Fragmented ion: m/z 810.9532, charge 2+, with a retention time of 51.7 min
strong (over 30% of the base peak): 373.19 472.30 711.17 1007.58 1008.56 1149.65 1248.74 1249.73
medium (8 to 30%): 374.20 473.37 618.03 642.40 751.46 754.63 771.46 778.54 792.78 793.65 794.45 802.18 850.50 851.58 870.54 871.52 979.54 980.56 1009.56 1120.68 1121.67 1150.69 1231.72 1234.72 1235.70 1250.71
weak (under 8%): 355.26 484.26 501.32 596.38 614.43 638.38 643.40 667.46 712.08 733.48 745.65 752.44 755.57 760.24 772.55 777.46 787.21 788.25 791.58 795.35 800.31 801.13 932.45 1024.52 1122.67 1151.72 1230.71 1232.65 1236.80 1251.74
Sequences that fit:
#1 ISSVNIHVEGIVPEK, probability 99%
PTMs: none; Elemental formula: C72H121N19O23; Error: +2.2 ppm; Matched intensity: 80%; Cleavages seen: 11 of 14; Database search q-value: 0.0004; Taxon: Streptococcus agalactiae; Neutral mass: 1619.892 Da
Identified fragments:
355.26,y3-H2O
373.19,y3
374.20,y3 13C
472.30,y4
473.37,y4 13C
484.26,b5-NH3
501.32,b5
596.38,b6-H2O
614.43,b6
618.03,y11++
642.40,y6
643.40,y6 13C
667.46,y12++
711.17,y13++
733.48,b7-H2O
751.46,b7
752.44,b7 13C
754.63,y14++
771.46,y7
772.55,y7 13C
802.18,parent-H2O++
850.50,b8
851.58,b8 13C
870.54,y8
871.52,y8 13C
979.54,b9
980.56,b9 13C
1007.58,y9
1008.56,y9 13C
1120.68,y10
1121.67,y10 13C
1149.65,b11
1150.69,b11 13C
1230.71,b12-H2O
1231.72,b12-NH3
1232.65,b12-NH3 13C
1234.72,y11
1235.70,y11 13C
1248.74,b12
1249.73,b12 13C

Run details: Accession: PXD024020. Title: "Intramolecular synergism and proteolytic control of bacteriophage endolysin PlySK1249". Species listed for the study: Streptococcus agalactiae FSL S3-026 and Streptococcus dysgalactiae subsp. equisimilis SK1249. enzyme=trypsin. Fragment m/z values are accurate only to about 0.5.